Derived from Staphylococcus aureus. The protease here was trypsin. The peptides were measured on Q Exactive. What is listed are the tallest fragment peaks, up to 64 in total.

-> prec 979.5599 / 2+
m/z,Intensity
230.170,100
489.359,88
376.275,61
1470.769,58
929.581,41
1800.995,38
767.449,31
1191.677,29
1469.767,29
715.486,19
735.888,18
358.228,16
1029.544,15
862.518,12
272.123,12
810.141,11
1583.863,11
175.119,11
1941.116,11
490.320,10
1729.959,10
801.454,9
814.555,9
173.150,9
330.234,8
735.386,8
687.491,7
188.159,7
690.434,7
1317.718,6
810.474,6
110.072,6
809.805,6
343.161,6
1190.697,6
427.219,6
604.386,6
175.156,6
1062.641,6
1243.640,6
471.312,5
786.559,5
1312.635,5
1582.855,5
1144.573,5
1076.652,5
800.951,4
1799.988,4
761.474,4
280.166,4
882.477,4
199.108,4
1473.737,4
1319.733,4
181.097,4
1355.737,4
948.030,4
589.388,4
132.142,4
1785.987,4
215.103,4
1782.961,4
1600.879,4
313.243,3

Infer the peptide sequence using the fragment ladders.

Precursor m/z 979.5599 at 2+ works out to 1957.105 Da neutral mass.

y-ion ladder, read starting at the C-terminus, from H2O plus a proton (19.018):
y1 376.275: +357.257 = K(+229.16)
y2 489.359: +113.084 = L/I
y3 604.386: +115.027 = D
y4 767.449: +163.063 = Y
y5 882.477: +115.028 = D
y6 1029.544: +147.067 = F
y7 1144.573: +115.029 = D
y8 1243.640: +99.067 = V
Difference between MH+ and the last y ion: 714.47 = a gap that may be K(+229.16) + Q, after taking off the terminal +229.16 (this step gives no order)

b ladder, read from the N-terminal end, beginning with a proton (1.007):
b1 358.228: +357.221 = Q with the terminal +229.16
b2 715.486: +357.258 = K(+229.16)
b3 814.555: +99.069 = V
b4 929.581: +115.026 = D
b5 1076.652: +147.071 = F
b6 1191.677: +115.025 = D
b8 1469.767: +278.090 = a gap that may be D + Y, or F + M, or M + M(+15.99) (this step gives no order)
b9 1582.855: +113.088 = L/I
How far from the last b ion to MH+ minus water? 357.25 = K(+229.16)

[TMT6plex]-QK[TMT6plex]VDFDYDIK[TMT6plex] matches; calculated mass 1957.113 Da. The mass differences alone cannot distinguish L from I.

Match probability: 0.99
Peak assignments:
376.275 y1
489.359 y2
604.386 y3
767.449 y4
882.477 y5
1029.544 y6
1144.573 y7
1243.640 y8
800.951 y9(2+)
358.228 b1
715.486 b2
814.555 b3
929.581 b4
1076.652 b5
1191.677 b6
1469.767 b8
735.386 b8(2+)
1582.855 b9
1583.863 y9-NH3
330.234 a1
687.491 a2
786.559 a3
215.103 int VD
230.170 intact tag